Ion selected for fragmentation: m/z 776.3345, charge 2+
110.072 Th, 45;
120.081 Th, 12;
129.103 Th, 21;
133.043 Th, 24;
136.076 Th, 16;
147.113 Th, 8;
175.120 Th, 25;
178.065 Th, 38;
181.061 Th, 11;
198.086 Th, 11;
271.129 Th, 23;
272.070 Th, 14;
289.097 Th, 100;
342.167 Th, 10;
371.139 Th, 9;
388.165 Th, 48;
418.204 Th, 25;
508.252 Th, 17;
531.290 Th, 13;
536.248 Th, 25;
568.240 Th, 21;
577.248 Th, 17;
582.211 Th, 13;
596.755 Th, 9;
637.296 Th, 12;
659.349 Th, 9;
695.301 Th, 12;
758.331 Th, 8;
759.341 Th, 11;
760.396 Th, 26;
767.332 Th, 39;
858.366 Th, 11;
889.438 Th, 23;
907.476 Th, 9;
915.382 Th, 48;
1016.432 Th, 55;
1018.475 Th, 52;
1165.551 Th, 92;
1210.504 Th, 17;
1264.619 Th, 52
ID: (+27.99)-ELAGHTGYLSC(+57.02)C(+57.02)R
Confidence: 80%
Measured neutral mass: 1550.654 Da
Assignments: 110.072 Imm-H; 133.043 Imm-C(cam); 136.076 Imm-Y; 175.120 y1; 271.129 b2; 342.167 b3; 508.252 a5; 536.248 b5; 568.240 y9-H2O^2; 577.248 y9^2; 582.211 y4; 596.755 y10-H2O^2; 637.296 b6; 695.301 y5; 767.332 parent-H2O^2; 858.366 y6; 915.382 y7; 1016.432 y8; 1210.504 y10

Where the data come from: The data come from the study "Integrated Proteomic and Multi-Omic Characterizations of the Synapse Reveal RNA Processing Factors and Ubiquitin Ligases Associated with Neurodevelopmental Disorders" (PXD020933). Organisms in this study: Homo sapiens and Mus musculus. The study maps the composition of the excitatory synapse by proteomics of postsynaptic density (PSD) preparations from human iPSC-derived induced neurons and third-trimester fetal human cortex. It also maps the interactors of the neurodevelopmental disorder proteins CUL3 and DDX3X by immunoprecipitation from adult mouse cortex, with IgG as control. Experimental condition: strain: hiPSC-derived induced neurons; material: induced neurons; time: 3 weeks; extract: postsynaptic density fraction. Enzymatic digestion was performed using trypsin. Instrument = Q Exactive; fragmentation = HCD.